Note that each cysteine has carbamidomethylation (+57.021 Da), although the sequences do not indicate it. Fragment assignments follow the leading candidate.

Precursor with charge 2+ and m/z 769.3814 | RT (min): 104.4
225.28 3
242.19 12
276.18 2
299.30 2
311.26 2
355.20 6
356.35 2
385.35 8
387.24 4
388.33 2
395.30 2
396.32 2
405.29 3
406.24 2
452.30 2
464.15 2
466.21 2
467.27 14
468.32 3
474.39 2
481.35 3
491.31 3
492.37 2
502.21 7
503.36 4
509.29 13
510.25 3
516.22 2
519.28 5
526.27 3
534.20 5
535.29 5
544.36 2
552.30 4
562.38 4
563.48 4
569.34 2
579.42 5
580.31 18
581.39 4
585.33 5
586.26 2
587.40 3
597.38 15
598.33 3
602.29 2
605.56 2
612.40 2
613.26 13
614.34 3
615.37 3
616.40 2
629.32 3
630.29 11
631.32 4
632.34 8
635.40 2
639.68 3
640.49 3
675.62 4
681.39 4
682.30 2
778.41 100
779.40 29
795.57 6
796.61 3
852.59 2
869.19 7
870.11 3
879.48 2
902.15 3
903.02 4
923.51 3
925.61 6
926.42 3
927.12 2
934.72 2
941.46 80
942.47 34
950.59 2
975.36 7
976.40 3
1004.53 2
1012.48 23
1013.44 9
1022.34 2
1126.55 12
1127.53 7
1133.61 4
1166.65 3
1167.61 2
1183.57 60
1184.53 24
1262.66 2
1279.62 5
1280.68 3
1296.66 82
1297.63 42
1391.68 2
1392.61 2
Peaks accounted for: y2 +EK 276.18; y3 +E 405.29; y4 +E 534.20; y5 +F 681.39; y6 +P 778.41; y7 +Y 941.46; y8 +A 1012.48; y9 +N 1126.55; y10 +G 1183.57; y11 +I 1296.66; b2 +IQ 242.19; b3 +I 355.20; b5 +GN 526.27; b6 +A 597.38; b9 +YPF 1004.53; b10 +E 1133.61; b11 +E 1262.66; b12 +E 1391.68; y3-H2O 387.24; y4-H2O 516.22; y7-H2O 923.51; y11-NH3 1279.62; b2-NH3 225.28; b4-NH3 395.30; b5-NH3 509.29; b6-H2O 579.42; b6-NH3 580.31; b5-NH3 isotope 510.25; b6-NH3 isotope 581.39; b6 isotope 598.33; y5 isotope 682.30; y6 isotope 779.40; y7 isotope 942.47; y8 isotope 1013.44; y9 isotope 1127.53; y10 isotope 1184.53; y11-NH3 isotope 1280.68; y11 isotope 1297.63; b12 isotope 1392.61
ID: IQIGNAYPFEEEK
P(correct): 0.99
Molecular formula: C70H104N16O23
Error: +1.4 ppm
Matched intensity: 74%
Bonds covered: 11 of 12
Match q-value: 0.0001
Protein match: Cell shape-determining protein MreB (mreB, A0A150WCL3)
Protein's organism: Bdellovibrio bacteriovorus

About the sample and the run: The sample: organism: Bdellovibrio bacteriovorus; material: cells; extract: sucrose gradient top fraction (soluble cytosolic proteins); method: LTQ Orbitrap Velos, CID, 120 min stepped gradient. Proteolysis was carried out with trypsin. For these spectra the fragmentation method was CID. Fragments were measured at unit resolution, so match them within 0.5 m/z.